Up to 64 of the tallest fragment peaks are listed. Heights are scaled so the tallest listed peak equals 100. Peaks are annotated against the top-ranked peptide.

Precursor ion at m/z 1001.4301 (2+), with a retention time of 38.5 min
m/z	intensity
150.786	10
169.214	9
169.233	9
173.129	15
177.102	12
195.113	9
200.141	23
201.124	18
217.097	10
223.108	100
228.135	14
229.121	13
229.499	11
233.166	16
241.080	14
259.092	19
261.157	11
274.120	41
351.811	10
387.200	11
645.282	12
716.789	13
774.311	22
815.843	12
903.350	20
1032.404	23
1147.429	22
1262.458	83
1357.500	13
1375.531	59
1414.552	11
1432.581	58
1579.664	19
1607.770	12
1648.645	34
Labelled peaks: 223.108 is y2, 645.282 is b5, 774.311 is b6, 903.350 is b7, 1032.404 is b8, 1147.429 is b9, 1262.458 is b10, 1375.531 is b11, 1432.581 is b12, 716.789 is b12++, 1414.552 is b12-H2O, 1648.645 is b14-H2O, 173.129 is SL-CO internal, 201.124 is SL internal, 229.121 is DL internal, 241.080 is EE-H2O internal, 259.092 is EE internal
Top candidate: KEEEEEEEDDLGFSLFG (0.99)
Elemental formula: C86H124N18O37 | Precursor error: +4.1 ppm | Explained intensity: 68% | Backbone bonds with an ion: 9 of 16 | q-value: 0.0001 | Residues the ladder does not order: K1-E5, F13-L15, F16-G17

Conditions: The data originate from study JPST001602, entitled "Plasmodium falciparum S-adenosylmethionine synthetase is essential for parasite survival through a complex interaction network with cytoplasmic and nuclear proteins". Sample details: organism: Plasmodium falciparum; strain: NF54; extract: streptavidin pull-down of biotinylated proteins; method: nanoLC-MS/MS Orbitrap Exploris 480 DDA positive mode. Protein cleavage by trypsin. Fragmentation used: HCD.